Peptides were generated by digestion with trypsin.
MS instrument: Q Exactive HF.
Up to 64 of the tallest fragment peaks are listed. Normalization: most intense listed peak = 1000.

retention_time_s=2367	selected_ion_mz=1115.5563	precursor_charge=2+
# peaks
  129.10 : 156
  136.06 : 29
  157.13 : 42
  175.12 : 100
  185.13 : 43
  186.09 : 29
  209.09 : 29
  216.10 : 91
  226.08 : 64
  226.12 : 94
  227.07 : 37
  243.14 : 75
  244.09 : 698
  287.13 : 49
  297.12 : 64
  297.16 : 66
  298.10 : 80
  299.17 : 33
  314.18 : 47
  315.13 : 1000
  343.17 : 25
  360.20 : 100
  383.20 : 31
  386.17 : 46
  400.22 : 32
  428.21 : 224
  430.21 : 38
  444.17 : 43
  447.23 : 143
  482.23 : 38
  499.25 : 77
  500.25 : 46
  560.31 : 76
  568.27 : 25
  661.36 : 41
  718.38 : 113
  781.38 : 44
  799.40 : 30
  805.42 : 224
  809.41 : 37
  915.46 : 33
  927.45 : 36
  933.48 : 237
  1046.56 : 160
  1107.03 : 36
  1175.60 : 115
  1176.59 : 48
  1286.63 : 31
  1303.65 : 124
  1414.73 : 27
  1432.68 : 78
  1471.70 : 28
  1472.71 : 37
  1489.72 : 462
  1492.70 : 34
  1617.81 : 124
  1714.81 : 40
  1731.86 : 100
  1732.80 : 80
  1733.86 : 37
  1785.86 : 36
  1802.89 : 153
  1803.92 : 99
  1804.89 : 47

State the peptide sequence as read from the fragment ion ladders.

The neutral mass calculated from the precursor m/z 1115.5563 and charge 2+ is 2229.098 Da.

y series read C-terminus first; origin at water plus a proton (19.018):
y1 175.12: +156.10 = R
y3 360.20: +185.08 = tentatively A + N, or G + Q, order unknown
y4 447.23: +87.03 = S
y5 560.31: +113.08 = L/I
y6 661.36: +101.05 = T
y7 718.38: +57.02 = G
y8 805.42: +87.04 = S
y9 933.48: +128.06 = Q
y10 1046.56: +113.08 = L/I
y11 1175.60: +129.04 = E
y12 1303.65: +128.05 = Q
y ion 1489.72: +186.07 = tentatively W, or A + D, or E + G, order unknown
y ion 1617.81: +128.09 = K
y ion 1731.86: +114.05 = N
y ion 1802.89: +71.03 = A
MH+ exceeds the last y ion by 427.22, corresponding to an unresolved gap

b series, N-terminal end first, starting from the mass of a proton (1.007):
b2 244.09: +243.08 = tentatively D + Q, or E + N, or G + W, order unknown
b3 315.13: +71.04 = A
b4 428.21: +113.08 = L/I
b5 499.25: +71.04 = A
b ion 927.45: +428.20 = an unresolved gap

Combined: [243.08]ALANK[186.07]QELQSGTLS[185.08]R. These steps give only the mass of each gap. L stands for leucine or isoleucine, which have the same mass.

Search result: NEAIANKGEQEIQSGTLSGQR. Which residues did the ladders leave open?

NE weighs 243.086, for the gap of 243.08.
GE weighs 186.064, for the gap of 186.07.
GQ weighs 185.080, for the gap of 185.08.
Total: 2229.099 Da calculated, 2229.098 Da from the precursor.

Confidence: 0.99
Identified fragments: b3 315.13 | b2 244.09 | y14 1489.72 | y9 933.48 | y8 805.42 | b4 428.21 | y10 1046.56 | y17 1802.89 | y4 447.23 | y12 1303.65 | y15 1617.81 | y11 1175.60 | y7 718.38 | y16 1731.86 | y3 360.20 | y1 175.12 | a2 216.10 | b3-NH3 298.10 | b5 499.25 | y5 560.31 | internal NK 243.14 | b2-H2O 226.08 | b3-H2O 297.12 | a3 287.13 | b8-NH3 781.38 | internal AI 185.13 | internal GEQE 444.17 | internal AI-CO 157.13 | y6 661.36 | b5-NH3 482.23 | y4-NH3 430.21 | y15^2 809.41 | y14-NH3 1472.71 | b2-NH3 227.07 | y17-NH3 1785.86 | b9 927.45 | y9-H2O 915.46 | internal IAN 299.17 | a4 400.22 | y12-NH3 1286.63 | internal AN 186.09 | y14-H2O 1471.70 | y3-NH3 343.17